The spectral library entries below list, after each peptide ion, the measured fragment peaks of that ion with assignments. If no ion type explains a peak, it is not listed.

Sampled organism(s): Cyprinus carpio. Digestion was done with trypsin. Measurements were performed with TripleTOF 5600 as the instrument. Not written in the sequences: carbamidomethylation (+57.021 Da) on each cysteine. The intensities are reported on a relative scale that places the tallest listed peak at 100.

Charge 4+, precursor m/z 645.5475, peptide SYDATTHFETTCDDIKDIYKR
110.071	4.8 (imm H)
120.081	4.1 (imm F)
136.075	16.9 (imm Y)
175.118	9.6 (y1)
223.108	100.0 (a2)
239.114	7.2 (internal-TH)
251.103	16.9 (b2)
366.131	8.8 (b3)
411.197	4.7 (internal-ATTH)
411.740	8.1 (y6²⁺)
466.276	5.7 (y3)
579.359	24.1 (y4)
663.329	4.8 (y10²⁺)
677.352	4.2 (y5-NH3)
681.321	4.8 (y16³⁺)
694.389	46.3 (y5)
713.859	4.1 (y11²⁺)
764.375	5.0 (y12²⁺)
802.355	5.0 (b20³⁺)
805.462	3.9 (y6-NH3)
822.484	35.7 (y6)
828.899	12.1 (y13²⁺)
831.388	4.8 (y20³⁺)
902.433	25.2 (y14²⁺)
935.571	18.4 (y7)
970.952	11.3 (y15²⁺)
1021.473	3.9 (y16²⁺)
1050.615	16.0 (y8)
1052.440	4.1 (b9)
1165.622	9.1 (y9)
1325.642	8.8 (y10)
1408.700	1.6 (y11-H2O)
1426.684	2.3 (y11)
1527.733	1.6 (y12)
1940.925	9.0 (y15)
2143.015	4.7 (y17)
2214.061	7.1 (y18)
2329.089	50.5 (y19)
Match confidence: confident, 99%

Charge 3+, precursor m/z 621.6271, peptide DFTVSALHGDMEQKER
120.079	13.8 (imm F)
235.106	81.9 (a2)
263.105	21.7 (b2)
346.142	28.9 (b3-H2O)
364.158	17.7 (b3)
432.251	14.2 (y3)
445.205	17.5 (b4-H2O)
565.262	50.0 (y9²⁺)
657.321	28.1 (y11²⁺)
700.831	75.0 (y12²⁺)
750.369	57.3 (y13²⁺)
800.882	60.8 (y14²⁺)
820.386	17.3 (y6)
935.425	17.7 (y7)
975.436	10.4 (y8-NH3)
992.446	100.0 (y8)
1242.594	10.4 (y10)
Match confidence: confident, 99%

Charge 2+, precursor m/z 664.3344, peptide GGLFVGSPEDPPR
120.081	14.8 (imm F)
175.118	14.8 (y1)
228.134	10.1 (b3)
347.208	12.5 (a4)
369.221	100.0 (y3)
375.203	10.0 (b4)
596.263	7.4 (y5-NH3)
710.346	43.0 (y6)
797.379	12.3 (y7)
854.400	79.2 (y8)
Match confidence: confident, 99%

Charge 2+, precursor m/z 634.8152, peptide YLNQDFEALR
120.083	8.0 (imm F)
136.075	37.1 (imm Y)
175.118	6.3 (y1)
243.110	14.6 (internal-NQ)
249.160	39.1 (a2)
277.159	7.8 (b2)
348.157	5.0 (internal-FEA)
359.237	12.9 (y3)
488.279	8.0 (y4)
553.296	6.4 (y9²⁺)
750.383	46.9 (y6)
861.395	15.8 (y7-NH3)
878.433	22.4 (y7)
975.451	30.5 (y8-NH3)
992.480	100.0 (y8)
1105.555	11.3 (y9)
Match confidence: confident, 99%

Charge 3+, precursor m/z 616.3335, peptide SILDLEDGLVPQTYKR
136.077	5.7 (imm Y)
173.127	26.0 (a2)
175.118	3.3 (y1)
201.126	10.2 (b2)
229.120	6.9 (internal-LD)
286.142	5.5 (internal-DGL)
415.183	4.5 (internal-LEDG)
466.280	4.4 (y3)
567.323	4.4 (y4)
695.383	3.4 (y5)
775.399	6.7 (y6-NH3)
792.435	100.0 (y6)
823.954	6.7 (y14²⁺)
843.405	2.3 (b8)
891.513	23.5 (y7)
1061.619	13.5 (y9)
1176.646	7.8 (y10)
1287.685	2.2 (y11-H2O)
1305.666	4.6 (y11)
Match confidence: confident, 99%